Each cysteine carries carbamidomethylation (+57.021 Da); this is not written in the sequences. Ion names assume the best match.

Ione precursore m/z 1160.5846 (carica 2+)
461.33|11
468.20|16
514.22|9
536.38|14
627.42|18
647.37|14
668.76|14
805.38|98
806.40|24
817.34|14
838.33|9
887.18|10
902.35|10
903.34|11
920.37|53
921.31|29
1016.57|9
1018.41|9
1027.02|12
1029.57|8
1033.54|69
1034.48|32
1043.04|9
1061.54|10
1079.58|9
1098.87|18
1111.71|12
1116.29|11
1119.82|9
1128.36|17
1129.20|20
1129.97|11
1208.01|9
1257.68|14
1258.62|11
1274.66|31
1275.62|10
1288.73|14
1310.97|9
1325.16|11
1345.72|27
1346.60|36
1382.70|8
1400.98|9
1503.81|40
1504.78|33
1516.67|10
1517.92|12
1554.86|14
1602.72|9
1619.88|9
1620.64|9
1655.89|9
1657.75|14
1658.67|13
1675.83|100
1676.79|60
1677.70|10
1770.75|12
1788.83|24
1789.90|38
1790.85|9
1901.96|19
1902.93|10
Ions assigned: 461.33: y(4), 647.37: y(5) +W, 805.38: y(7) +GT, 920.37: y(8) +D, 1033.54: y(9) +L, 1274.66: y(11) +QI, 1345.72: y(12) +A, 1503.81: y(14) +GT, 1675.83: y(16) +GD, 838.33: y(16) 2+, 1788.83: y(17) +I, 1901.96: y(18) +L, 817.34: b(8), 902.35: y(8)-H2O, 903.34: y(8)-NH3, 1016.57: y(9)-NH3, 1257.68: y(11)-NH3, 514.22: b(5)-H2O, 627.42: b(6)-H2O, 1382.70: b(14)-H2O, 1554.86: b(16)-H2O, 1655.89: b(17)-H2O, 806.40: y(7) 13C, 921.31: y(8) 13C, 1034.48: y(9) 13C, 1258.62: y(11)-NH3 13C, 1275.62: y(11) 13C, 1504.78: y(14) 13C, 1676.79: y(16) 13C, 1902.93: y(18) 13C
Best match: M[Oxidation]TGILIGDGTAQILDGTWSQAR, 0.99
Mods: oxidation on M1 | Elemental formula: C99H162N28O34S | Precursor mass error: +0.8 ppm | Explained intensity: 65% | Source protein: FLA1-binding protein (TCDM_03241, V5B409) | Position in protein: 87-108 | Species: Trypanosoma cruzi | Residues the ladder does not order: M1-I4, G7-D8, G9-T10, Q12-I13, G16-T17, S19-R22

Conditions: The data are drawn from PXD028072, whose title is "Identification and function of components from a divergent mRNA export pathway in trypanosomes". The sample originates from Trypanosoma cruzi Dm28c. Experimental condition: strain: Dm28c; genotype: wild type. The enzyme used for digestion was trypsin. Acquisition was done on LTQ Orbitrap XL ETD. The fragment scans are low resolution (about ±0.5 m/z).